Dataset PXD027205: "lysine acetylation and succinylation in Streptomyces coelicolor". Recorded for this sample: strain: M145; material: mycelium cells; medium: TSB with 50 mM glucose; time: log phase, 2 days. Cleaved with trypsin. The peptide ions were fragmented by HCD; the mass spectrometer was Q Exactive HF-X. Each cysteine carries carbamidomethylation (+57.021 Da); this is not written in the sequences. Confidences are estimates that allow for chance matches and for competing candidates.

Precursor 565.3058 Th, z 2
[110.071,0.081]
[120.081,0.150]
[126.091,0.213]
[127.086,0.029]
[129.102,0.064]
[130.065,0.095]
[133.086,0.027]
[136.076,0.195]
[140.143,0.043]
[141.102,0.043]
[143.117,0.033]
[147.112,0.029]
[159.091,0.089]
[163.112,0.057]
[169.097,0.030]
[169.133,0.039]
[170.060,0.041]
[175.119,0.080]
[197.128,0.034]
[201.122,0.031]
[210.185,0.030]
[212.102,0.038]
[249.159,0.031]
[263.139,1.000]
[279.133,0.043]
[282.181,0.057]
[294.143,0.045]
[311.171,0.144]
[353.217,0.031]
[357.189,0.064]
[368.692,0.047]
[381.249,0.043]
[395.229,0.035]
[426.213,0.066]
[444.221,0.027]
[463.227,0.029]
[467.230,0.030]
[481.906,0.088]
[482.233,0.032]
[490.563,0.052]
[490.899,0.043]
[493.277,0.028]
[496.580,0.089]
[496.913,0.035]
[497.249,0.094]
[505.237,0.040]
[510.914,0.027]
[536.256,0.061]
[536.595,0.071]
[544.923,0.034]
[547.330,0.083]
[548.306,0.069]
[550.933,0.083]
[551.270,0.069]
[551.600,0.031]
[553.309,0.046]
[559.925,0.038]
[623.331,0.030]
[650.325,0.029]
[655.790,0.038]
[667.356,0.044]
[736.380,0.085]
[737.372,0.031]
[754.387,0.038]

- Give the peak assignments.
  120.081 → imm(F)
126.091 → imm(K(ac)-17)
143.117 → imm(K(ac))
159.091 → imm(W)
169.133 → int PV-28
197.128 → int PV
201.122 → int SL
212.102 → b(2)
263.139 → y(2)
294.143 → b(3)-17
311.171 → b(3)
357.189 → int WK[Acetyl]
368.692 → b(6)-18^2
426.213 → int WK[Acetyl]S-18
444.221 → int WK[Acetyl]S
497.249 → b(4)
553.309 → int PVWK[Acetyl]
650.325 → b(5)-17
667.356 → b(5)
736.380 → b(6)-18
754.387 → b(6)

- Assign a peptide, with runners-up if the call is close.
  NPVWK[Acetyl]SLPF, probability 99%

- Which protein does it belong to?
  Possible binding-protein-dependent transport lipoprotein (SCO7399, Q9L178), residues 284 to 292.

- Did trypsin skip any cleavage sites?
  Zero missed sites.

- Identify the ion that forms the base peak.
  The peak at m/z 263.139 is assigned to y(2), which represents the last 2 residues (PF), charge 1+.